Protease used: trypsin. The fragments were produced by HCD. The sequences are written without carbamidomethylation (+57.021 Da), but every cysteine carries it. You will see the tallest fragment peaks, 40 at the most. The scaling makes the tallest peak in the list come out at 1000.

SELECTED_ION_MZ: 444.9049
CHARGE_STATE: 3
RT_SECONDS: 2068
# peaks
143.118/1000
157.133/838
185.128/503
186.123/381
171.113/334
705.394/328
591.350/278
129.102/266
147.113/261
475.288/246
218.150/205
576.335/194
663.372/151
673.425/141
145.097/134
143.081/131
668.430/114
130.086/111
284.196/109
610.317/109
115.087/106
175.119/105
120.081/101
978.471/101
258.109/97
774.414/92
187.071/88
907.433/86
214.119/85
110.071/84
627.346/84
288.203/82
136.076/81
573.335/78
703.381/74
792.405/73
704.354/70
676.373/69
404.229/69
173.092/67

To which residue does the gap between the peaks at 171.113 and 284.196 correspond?
They sit 113.083 apart, and that matches leucine or isoleucine (L/I) (residue mass 113.084).

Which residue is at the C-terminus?
That is lysine (K).

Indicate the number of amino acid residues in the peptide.
14 residues.

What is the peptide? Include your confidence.
GILAADESTGSIAK
Match confidence: confident, 99%
Other candidates: none in contention

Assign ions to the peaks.
y1-H2O	129.102
y1-NH3	130.086
a2	143.118
y1	147.113
b2	171.113
y2	218.150
internal-AAD	258.109
b3	284.196
y5	475.288
y6	576.335
y7	663.372
y8	792.405
y9	907.433
y10	978.471